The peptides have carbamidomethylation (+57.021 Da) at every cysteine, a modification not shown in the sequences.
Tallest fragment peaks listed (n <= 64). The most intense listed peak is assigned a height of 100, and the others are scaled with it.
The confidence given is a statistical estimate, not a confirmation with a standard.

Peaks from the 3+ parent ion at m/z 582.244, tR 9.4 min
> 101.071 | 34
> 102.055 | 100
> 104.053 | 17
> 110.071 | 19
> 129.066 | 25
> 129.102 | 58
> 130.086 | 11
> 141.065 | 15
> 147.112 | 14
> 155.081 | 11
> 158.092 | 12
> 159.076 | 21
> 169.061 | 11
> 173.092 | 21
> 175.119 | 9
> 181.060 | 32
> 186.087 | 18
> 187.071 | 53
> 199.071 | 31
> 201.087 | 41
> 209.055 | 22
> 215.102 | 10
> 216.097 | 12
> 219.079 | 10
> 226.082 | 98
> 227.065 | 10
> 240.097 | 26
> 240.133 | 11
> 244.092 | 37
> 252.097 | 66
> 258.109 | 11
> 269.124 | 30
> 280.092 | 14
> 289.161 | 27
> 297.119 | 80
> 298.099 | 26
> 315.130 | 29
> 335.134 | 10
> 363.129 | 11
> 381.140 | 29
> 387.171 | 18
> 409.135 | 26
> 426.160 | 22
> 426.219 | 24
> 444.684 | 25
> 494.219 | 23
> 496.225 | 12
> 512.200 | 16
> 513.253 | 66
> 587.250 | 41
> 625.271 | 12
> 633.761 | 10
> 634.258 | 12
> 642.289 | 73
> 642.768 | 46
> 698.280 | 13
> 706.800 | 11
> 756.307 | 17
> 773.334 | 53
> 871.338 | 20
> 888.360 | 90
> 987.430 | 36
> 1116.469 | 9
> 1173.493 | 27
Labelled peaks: 289.16 = y2, 426.22 = y3, 513.25 = y4, 642.29 = y5, 773.33 = y6, 387.17 = y6^2, 888.36 = y7, 444.68 = y7^2, 987.43 = y8, 494.22 = y8^2, 1116.47 = y9, 1173.49 = y10, 587.25 = y10^2, 244.09 = b2, 315.13 = b3, 496.23 = y4-17, 625.27 = y5-17, 756.31 = y6-17, 871.34 = y7-17, 642.77 = y11-17^2, 706.80 = y12-18^2, 226.08 = b2-18, 227.07 = b2-17, 297.12 = b3-18, 298.10 = b3-17, 426.16 = b4-18, 102.06 = a1, 216.10 = a2, 158.09 = NA-28 internal, 159.08 = GE-28 internal, 169.06 = GE-18 internal, 173.09 = AE-28 internal, 186.09 = NA internal, 187.07 = GE internal, 201.09 = AE internal, 215.10 = VD internal, 240.10 = EQ-18 internal, 258.11 = EQ internal, 101.07 = Imm-Q, 104.05 = Imm-M, 110.07 = Imm-H
Potential peptides:
- ENAEQGEVDMESHRN, 99%
Modifications: none
Theoretical neutral mass: 1743.7118 Da
Intensity explained: 73%
Source protein: CD99 antigen (CD99, P14209)
Position in protein: 157-171
Organism: Homo sapiens
Observed mass: 1743.710 Da
Residues the ladder does not order: E1-N2, E4-Q5, R14-N15

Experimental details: The sample under study is from Homo sapiens. Sample conditions: run type: fraction series; material: post-mortem brain tissue; clinical group: dementia; fraction: ERLIC fraction 12. These are HCD spectra.